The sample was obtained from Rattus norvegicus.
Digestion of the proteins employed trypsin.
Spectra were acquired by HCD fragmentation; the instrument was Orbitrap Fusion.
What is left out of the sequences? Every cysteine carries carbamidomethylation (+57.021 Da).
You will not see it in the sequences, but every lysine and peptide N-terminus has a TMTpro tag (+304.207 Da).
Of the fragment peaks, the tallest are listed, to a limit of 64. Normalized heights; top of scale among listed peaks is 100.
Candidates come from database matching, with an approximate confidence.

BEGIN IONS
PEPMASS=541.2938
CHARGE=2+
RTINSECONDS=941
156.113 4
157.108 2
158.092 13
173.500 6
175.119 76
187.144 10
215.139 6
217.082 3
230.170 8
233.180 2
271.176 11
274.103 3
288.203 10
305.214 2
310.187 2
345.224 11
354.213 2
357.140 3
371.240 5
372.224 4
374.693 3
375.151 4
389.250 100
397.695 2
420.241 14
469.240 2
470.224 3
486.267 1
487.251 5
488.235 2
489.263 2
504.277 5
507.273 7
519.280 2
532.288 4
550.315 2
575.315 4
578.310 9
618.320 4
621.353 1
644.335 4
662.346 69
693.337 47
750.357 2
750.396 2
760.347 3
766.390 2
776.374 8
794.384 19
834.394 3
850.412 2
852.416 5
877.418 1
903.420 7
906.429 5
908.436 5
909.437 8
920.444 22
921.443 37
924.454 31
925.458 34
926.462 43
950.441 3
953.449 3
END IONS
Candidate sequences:
* DSADTLR	0.99
Formula: C38[13C]7H77N11[15N]2O17 | Precursor error: -0.5 ppm | Bond coverage: 6 of 6 | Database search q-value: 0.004 | Order not shown by the fragments: none
Fragment matches:
y1-18	157.108
y1-17	158.092
y1	175.119
int. TL-28	187.144
int. TL	215.139
int. DT	217.082
y2-17	271.176
int. SAD	274.103
y2	288.203
cleaved tag	305.214
y3-18	371.240
y3-17	372.224
int. SADT	375.151
y3	389.250
b1	420.241
y4-18	486.267
y4-17	487.251
b2-18	489.263
y4	504.277
b2	507.273
precursor-18^2	532.288
a3	550.315
y5	575.315
b3	578.310
y6-18	644.335
y6	662.346
b4	693.337
a5	766.390
b5-18	776.374
b5	794.384